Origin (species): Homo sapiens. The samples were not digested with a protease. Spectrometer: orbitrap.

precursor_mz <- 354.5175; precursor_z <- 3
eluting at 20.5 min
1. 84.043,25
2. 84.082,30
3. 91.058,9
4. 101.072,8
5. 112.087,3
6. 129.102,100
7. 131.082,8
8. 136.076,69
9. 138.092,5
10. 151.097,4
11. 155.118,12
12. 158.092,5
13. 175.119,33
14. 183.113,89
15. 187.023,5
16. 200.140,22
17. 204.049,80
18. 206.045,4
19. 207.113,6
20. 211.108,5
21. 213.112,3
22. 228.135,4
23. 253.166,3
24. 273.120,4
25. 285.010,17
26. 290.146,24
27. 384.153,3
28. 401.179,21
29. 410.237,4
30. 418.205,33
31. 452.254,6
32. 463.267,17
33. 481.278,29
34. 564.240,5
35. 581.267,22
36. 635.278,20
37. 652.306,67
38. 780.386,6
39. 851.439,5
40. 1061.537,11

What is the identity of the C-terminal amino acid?
Residue: arginine (R).

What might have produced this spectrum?
[Gln->pyro-Glu]-QVAKAYQDR
Conf.: confident

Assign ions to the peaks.
84.08 imm K-17, 101.07 imm Q, 112.09 imm R-17, 136.08 imm Y, 158.09 y(1)-17, 175.12 y(1), 183.11 a(2), 200.14 int. AK, 211.11 b(2), 273.12 y(2)-17, 290.15 y(2), 401.18 y(3)-17, 410.24 b(4), 418.21 y(3), 463.27 b(5)-18, 481.28 b(5), 564.24 y(4)-17, 581.27 y(4), 635.28 y(5)-17, 652.31 y(5), 851.44 y(7), 1061.54 precursor